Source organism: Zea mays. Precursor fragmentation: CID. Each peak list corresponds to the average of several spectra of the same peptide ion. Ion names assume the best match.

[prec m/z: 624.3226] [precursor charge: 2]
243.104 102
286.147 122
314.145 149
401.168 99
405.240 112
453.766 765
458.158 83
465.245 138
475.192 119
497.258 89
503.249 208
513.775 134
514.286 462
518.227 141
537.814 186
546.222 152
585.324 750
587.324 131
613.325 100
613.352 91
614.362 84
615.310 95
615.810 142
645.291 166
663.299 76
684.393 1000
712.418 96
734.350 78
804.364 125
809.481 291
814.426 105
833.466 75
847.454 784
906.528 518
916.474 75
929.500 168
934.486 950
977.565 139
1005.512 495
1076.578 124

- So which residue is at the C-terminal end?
  That is arginine (R).

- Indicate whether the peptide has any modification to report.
  No, nothing to report.

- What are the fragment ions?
  514.286 y4+
585.324 y5+
684.393 y6+
847.454 y7+
934.486 y8+
1005.512 y9+
503.249 y9++
1076.578 y10+
243.104 b4+
314.145 b5+
401.168 b6+
663.299 b8+
734.350 b9+
497.258 y4-NH3+
916.474 y8-H2O+
546.222 b7-H2O+
645.291 b8-H2O+
286.147 a5+
615.310 p-H2O++
615.810 p-NH3++

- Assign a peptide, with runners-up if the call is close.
  GGGAASYVAPELR - near certain, 99%

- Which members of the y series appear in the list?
  y4, y5, y6, y7, y8, y9 and y10.

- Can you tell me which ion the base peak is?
  The ion y6+ gives the peak at m/z 684.393; it corresponds to the last 6 residues (VAPELR), charge 1+.

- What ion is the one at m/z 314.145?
  The signal at m/z 314.145 corresponds to b5+, namely the first 5 residues (GGGAA), charge 1+.